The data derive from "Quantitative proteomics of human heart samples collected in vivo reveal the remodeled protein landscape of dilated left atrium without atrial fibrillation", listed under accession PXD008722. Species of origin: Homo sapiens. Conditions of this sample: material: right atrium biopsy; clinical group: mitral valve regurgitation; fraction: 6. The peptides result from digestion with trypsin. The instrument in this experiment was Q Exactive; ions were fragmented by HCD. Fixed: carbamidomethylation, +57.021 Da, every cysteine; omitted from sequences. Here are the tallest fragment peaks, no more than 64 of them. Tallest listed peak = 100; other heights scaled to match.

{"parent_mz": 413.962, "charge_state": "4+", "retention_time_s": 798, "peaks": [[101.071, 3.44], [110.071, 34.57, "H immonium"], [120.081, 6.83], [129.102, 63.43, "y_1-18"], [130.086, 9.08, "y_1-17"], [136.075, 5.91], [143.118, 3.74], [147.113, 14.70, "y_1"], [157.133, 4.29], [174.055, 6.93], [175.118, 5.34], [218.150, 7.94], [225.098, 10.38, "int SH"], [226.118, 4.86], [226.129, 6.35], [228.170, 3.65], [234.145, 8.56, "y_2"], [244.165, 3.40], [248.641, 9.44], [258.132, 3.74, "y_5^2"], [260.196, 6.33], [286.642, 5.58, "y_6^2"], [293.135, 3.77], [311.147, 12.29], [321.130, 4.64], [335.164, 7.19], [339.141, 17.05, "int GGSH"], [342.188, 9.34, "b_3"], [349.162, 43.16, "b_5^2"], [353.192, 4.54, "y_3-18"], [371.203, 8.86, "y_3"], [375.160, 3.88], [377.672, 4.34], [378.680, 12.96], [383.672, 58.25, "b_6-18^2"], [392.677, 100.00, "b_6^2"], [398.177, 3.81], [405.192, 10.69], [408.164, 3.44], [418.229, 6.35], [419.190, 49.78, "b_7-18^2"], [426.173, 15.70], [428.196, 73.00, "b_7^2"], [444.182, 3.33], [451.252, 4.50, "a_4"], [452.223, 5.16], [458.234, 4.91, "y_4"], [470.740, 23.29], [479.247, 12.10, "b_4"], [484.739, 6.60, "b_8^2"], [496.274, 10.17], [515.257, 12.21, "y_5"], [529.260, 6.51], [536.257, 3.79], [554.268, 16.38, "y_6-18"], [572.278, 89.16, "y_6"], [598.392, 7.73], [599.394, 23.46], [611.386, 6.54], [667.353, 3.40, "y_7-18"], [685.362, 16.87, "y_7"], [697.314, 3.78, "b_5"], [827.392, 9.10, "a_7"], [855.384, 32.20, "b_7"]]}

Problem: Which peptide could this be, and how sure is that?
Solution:
1. RANHW(diox)SAIIGGSHSK	very likely

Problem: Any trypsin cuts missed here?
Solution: Count: 1. Location: after R1.